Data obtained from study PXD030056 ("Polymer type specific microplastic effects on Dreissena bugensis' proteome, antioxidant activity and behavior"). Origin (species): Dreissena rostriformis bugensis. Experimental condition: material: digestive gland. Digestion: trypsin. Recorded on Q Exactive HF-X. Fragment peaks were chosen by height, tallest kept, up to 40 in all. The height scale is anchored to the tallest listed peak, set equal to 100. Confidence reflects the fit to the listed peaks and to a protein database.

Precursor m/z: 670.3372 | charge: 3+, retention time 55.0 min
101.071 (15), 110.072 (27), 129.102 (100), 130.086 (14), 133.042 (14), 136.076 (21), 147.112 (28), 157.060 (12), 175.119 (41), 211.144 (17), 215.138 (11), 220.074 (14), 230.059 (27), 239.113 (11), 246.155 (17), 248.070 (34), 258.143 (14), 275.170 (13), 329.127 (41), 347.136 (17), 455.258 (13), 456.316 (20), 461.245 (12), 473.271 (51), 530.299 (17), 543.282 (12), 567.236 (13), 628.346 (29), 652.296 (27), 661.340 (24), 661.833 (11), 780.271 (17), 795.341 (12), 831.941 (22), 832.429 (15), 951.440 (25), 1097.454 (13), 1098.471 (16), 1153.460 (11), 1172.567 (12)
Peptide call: C[Carbamidomethyl]SVPLMTHHSVSTVPTQK
Confidence: 0.90
Mods: carbamidomethylation on C1
Elemental formula: C85H141N25O27S2
Precursor error: +1.4 ppm
Bond coverage: 6 of 17
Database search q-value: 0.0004
Observed mass: 2007.990 Da
Peak labels: imm(Q) 101.071; imm(H) 110.072; y1-H2O 129.102; y1-NH3 130.086; a1 133.042; y1 147.112; int. PL 211.144; a2 220.074; b2-H2O 230.059; int. TH 239.113; b2 248.070; y2-NH3 258.143; y2 275.170; b3-H2O 329.127; b3 347.136; y4-H2O 455.258; y4 473.271; y12++ 661.340; y15++ 831.941